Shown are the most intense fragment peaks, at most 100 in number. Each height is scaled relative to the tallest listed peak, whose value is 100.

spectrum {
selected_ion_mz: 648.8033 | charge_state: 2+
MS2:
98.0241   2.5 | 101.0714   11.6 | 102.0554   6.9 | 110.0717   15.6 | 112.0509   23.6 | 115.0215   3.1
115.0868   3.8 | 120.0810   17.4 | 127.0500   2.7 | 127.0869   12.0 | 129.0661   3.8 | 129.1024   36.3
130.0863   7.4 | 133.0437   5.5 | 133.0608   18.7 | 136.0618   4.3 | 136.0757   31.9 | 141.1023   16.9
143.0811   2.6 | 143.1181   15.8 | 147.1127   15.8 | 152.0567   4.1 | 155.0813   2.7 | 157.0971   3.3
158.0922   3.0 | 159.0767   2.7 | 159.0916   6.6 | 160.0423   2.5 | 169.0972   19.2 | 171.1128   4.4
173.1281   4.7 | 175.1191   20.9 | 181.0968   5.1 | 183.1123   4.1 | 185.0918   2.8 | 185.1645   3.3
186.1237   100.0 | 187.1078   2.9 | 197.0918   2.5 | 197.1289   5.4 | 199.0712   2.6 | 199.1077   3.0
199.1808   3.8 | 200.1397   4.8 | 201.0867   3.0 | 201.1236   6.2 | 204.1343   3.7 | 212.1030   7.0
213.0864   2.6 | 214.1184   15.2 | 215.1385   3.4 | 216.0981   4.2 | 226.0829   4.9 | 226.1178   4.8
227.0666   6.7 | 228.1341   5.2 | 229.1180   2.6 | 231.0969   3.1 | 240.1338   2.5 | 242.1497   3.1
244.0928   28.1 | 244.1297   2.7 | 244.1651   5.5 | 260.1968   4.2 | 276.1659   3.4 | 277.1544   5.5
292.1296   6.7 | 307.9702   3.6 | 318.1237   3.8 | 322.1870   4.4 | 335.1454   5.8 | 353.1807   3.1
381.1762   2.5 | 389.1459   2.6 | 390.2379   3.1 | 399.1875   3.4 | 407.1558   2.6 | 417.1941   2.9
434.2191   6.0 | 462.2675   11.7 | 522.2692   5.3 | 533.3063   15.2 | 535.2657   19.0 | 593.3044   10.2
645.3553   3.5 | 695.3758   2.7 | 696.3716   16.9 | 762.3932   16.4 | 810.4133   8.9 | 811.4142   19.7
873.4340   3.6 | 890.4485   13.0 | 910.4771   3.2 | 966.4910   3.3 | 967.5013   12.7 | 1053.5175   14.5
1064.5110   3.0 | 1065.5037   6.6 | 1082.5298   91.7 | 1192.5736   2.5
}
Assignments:
136.0757 → immonium Y
244.0928 → b(2)
175.1191 → y(1)
535.2657 → y(4)
762.3932 → y(6)
1053.5175 → y(8)
890.4485 → y(7)
101.0714 → immonium Q
227.0666 → b(2)-NH3
434.2191 → y(3)
133.0437 → immonium C(cam)
226.0829 → b(2)-H2O
216.0981 → a(2)
318.1237 → y(2)-NH3
158.0922 → y(1)-NH3
417.1941 → y(3)-NH3
389.1459 → b(3)-H2O
407.1558 → b(3)
Putative peptide: DQYQNITVC[Carbamidomethyl]R
How sure: very high
Modified residues: carbamidomethylation on C9
Formula: C53H85N17O19S
Monoisotopic mass: 1295.5928 Da
Matched intensity: 21%
Cleavages seen: 6 of 9
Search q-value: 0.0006
Taxon: Mus musculus
Measured neutral mass: 1295.592 Da
Residues whose order the peaks leave open: D1-Q2, N5-I6, V8-C9

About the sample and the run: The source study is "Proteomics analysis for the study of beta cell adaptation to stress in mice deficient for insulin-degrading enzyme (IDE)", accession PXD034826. Sample from Mus musculus. The protein sample was treated with trypsin for digestion. Spectra were acquired on timsTOF. The peak lists were processed by MaxQuant, which moves fragments of known charge to their 1+ m/z.